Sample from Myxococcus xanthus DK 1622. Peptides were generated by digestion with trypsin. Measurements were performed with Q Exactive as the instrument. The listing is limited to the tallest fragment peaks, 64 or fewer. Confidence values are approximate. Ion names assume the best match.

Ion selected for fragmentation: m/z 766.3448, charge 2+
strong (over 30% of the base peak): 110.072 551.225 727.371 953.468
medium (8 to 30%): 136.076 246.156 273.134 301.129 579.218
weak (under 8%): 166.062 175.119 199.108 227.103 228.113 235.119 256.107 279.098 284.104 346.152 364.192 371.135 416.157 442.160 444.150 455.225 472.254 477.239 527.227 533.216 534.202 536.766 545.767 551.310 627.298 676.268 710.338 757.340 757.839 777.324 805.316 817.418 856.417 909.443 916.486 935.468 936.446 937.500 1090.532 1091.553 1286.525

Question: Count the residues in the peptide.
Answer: The peptide has 13 residues.

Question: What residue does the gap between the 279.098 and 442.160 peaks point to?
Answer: It works out to 163.062, which fits tyrosine (Y) (residue mass 163.063).

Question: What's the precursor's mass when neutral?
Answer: Take the m/z, subtract 1.00728, multiply what remains by 2, and you get 1530.675 Da.

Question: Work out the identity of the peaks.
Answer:
y1: 175.119
y2: 246.156
y4: 472.254
y7: 727.371
y7++: 364.192
y8: 856.417
y9: 953.468
y9++: 477.239
y10: 1090.532
y10++: 545.767
y11++: 627.298
b2: 279.098
b3: 442.160
b4: 579.218
b5: 676.268
b6: 805.316
b11: 1286.525
y4-NH3: 455.225
y7-NH3: 710.338
y9-H2O: 935.468
y9-NH3: 936.446
y10-H2O++: 536.766
a4: 551.225
a6: 777.324
prec-H2O++: 757.340
prec-NH3++: 757.839
int TP: 199.108
int PE: 227.103
int HP: 235.119
int YH-CO: 273.134
int YH: 301.129
int DYH: 416.157
int YHPE: 527.227
immonium H: 110.072
immonium Y: 136.076

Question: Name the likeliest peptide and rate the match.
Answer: YDYHPEPGTPEAR
Confidence in the match: very high